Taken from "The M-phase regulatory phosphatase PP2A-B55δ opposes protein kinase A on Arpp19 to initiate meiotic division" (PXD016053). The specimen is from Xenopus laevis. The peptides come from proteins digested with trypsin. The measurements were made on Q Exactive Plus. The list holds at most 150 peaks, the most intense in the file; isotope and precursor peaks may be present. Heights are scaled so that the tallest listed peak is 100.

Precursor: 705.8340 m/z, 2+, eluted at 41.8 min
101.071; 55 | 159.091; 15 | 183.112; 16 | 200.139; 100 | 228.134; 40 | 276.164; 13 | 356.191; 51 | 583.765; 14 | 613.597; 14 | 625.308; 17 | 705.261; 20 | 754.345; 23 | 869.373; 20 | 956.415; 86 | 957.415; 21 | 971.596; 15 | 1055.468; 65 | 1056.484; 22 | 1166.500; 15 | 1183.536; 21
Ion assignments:
276.164,y2
625.308,y4
754.345,y5
869.373,y6
956.415,y7
1055.468,y8
1183.536,y9
228.134,b2
356.191,b3
1166.500,y9-NH3
583.765,y9-NH3++
200.139,a2
101.071,imm Q
159.091,imm W
957.415,y7 M+1
Candidates:
1. NLQVSDEWYTR 0.99
Molecular formula: C62H91N17O21
Share of listed intensity explained: 87%
Backbone bonds with an ion: 7 of 10
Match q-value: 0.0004
Neutral mass: 1409.653 Da